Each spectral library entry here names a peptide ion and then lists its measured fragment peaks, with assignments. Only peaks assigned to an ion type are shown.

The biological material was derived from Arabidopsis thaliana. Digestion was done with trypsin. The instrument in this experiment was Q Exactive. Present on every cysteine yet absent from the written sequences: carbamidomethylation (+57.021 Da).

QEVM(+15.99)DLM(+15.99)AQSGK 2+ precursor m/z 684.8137
'129.10','61' = y1-H2O+
'130.09','17' = y1-NH3+
'147.11','52' = y1+
'204.14','52' = y2+
'230.11','49' = a2+
'240.10','40' = b2-H2O+
'241.08','33' = b2-NH3+
'258.11','56' = b2+
'291.17','100' = y3+
'339.17','13' = b3-H2O+
'340.15','45' = b3-NH3+
'362.14','15' = int VM(+15.99)D
'376.16','12' = int EVM(+15.99)
'402.20','11' = y4-NH3+
'419.23','27' = y4+
'487.19','16' = b4-NH3+
'490.26','56' = y5+
'573.30','43' = y6-CH4SO+
'601.24','23' = b5-H2O+
'602.22','41' = b5-NH3+
'637.30','59' = y6+
'675.81','50' = precursor-H2O++
'714.32','14' = b6-H2O+
'750.38','32' = y7+
'801.41','36' = y8-CH4SO+
'865.41','70' = y8+
'948.45','45' = y9-CH4SO+
'1012.44','15' = y9+
'1047.52','53' = y10-CH4SO+
Certainty: almost certain, 99%

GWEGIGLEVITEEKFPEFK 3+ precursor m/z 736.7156
'120.08','28' = immonium F
'129.10','30' = y1-H2O+
'130.09','14' = y1-NH3+
'147.11','34' = y1+
'159.09','14' = immonium W
'216.12','83' = a2+
'228.14','11' = int GIG
'244.11','100' = b2+
'294.18','30' = y2+
'300.16','27' = int EGI
'357.18','11' = int EGIG
'399.23','18' = int GLEV
'430.17','11' = b4+
'520.28','55' = y4+
'667.35','24' = y5+
'748.39','19' = y12++
'795.45','11' = y6+
'833.45','14' = y14++
'924.49','14' = y7+
'1053.53','14' = y8+
'1154.58','45' = y9+
'1267.66','33' = y10+
'1366.73','16' = y11+
'1495.78','12' = y12+
Certainty: almost certain, 99%

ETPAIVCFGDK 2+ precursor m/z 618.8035
'120.08','13' = immonium F
'129.10','21' = y1-H2O+
'130.09','11' = y1-NH3+
'133.04','7' = immonium C(cam)
'141.10','49' = int PA-CO
'147.11','17' = y1+
'169.10','86' = int PA
'203.10','20' = a2+
'213.09','19' = b2-H2O+
'231.10','13' = b2+
'244.13','5' = y2-H2O+
'260.11','7' = int VC
'262.14','15' = y2+
'282.18','31' = int PAI
'310.14','23' = b3-H2O+
'319.16','17' = y3+
'373.19','5' = int IVC
'381.18','22' = b4-H2O+
'448.22','5' = y4-H2O+
'466.23','33' = y4+
'480.16','11' = int CFGD
'503.76','60' = y9++
'626.26','58' = y5+
'725.33','100' = y6+
'838.42','84' = y7+
'909.45','66' = y8+
'1006.51','44' = y9+
Certainty: almost certain, 99%

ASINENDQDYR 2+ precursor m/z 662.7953
'131.08','9' = a2+
'136.08','5' = immonium Y
'141.07','4' = b2-H2O+
'158.09','6' = y1-NH3+
'159.08','14' = b2+
'173.13','21' = int SI-CO
'175.12','33' = y1+
'183.11','5' = int SI-H2O
'200.14','4' = int IN-CO
'201.12','7' = int SI
'216.10','5' = int NE-CO
'226.08','6' = int NE-H2O
'228.13','12' = int IN
'244.10','13' = int NE
'254.15','21' = b3-H2O+
'315.17','4' = int SIN
'338.18','89' = y2+
'358.14','4' = int NEN
'453.21','12' = y3+
'564.24','9' = y4-NH3+
'581.27','31' = y4+
'696.30','24' = y5+
'793.32','9' = y6-NH3+
'810.34','56' = y6+
'921.38','11' = y7-H2O+
'922.36','8' = y7-NH3+
'939.39','45' = y7+
'1036.40','27' = y8-NH3+
'1053.43','100' = y8+
'1166.52','9' = y9+
Certainty: almost certain, 99%